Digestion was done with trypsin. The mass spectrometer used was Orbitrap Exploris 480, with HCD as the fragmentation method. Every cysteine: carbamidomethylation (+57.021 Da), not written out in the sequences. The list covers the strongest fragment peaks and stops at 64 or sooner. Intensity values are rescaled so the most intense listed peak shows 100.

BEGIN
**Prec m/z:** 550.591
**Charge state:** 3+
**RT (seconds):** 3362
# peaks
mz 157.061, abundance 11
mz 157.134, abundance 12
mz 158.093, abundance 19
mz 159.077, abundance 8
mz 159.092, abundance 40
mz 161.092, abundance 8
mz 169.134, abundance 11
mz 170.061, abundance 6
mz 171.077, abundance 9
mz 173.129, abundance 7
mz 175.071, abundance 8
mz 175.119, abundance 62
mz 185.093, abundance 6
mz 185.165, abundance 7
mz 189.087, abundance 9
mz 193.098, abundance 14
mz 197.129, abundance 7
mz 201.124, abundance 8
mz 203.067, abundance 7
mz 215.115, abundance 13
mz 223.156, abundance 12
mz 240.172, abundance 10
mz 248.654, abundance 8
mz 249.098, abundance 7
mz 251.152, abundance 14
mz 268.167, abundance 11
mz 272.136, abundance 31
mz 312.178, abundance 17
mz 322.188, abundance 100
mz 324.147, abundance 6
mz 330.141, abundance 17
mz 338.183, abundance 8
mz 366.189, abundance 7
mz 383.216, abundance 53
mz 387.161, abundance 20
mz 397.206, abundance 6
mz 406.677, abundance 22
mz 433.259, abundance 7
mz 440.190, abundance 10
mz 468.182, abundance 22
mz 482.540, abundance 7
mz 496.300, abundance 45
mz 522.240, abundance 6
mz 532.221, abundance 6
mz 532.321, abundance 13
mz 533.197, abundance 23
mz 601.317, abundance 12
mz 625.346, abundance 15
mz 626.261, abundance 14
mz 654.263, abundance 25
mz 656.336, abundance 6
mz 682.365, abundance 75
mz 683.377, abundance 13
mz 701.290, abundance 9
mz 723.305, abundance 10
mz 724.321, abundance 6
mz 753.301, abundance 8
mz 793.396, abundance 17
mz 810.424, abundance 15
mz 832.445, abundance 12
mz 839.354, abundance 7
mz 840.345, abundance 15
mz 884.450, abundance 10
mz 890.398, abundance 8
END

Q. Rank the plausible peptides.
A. SDQHWWQGEIAHR
Probability: 0.99

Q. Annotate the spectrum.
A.
m/z 158.093: y1-NH3
m/z 159.092: Imm-W
m/z 175.071: a2
m/z 175.119: y1
m/z 203.067: b2
m/z 248.654: y4²⁺
m/z 312.178: y2
m/z 322.188: int IAH
m/z 324.147: int HW
m/z 366.189: y3-NH3
m/z 383.216: y3
m/z 397.206: y7-NH3²⁺
m/z 440.190: a4
m/z 468.182: b4
m/z 496.300: y4
m/z 625.346: y5
m/z 654.263: b5
m/z 682.365: y6
m/z 793.396: y7-NH3
m/z 810.424: y7
m/z 840.345: b6

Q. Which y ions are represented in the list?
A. y1, y2, y3, y4, y5, y6 and y7.

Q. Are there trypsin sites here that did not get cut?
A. None were missed.

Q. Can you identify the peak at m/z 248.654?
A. For m/z 248.654, the assignment is y4²⁺: the last 4 residues (IAHR), charge 2+.

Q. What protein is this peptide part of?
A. DRK (DRK, F2XHI6), residues 185 to 197.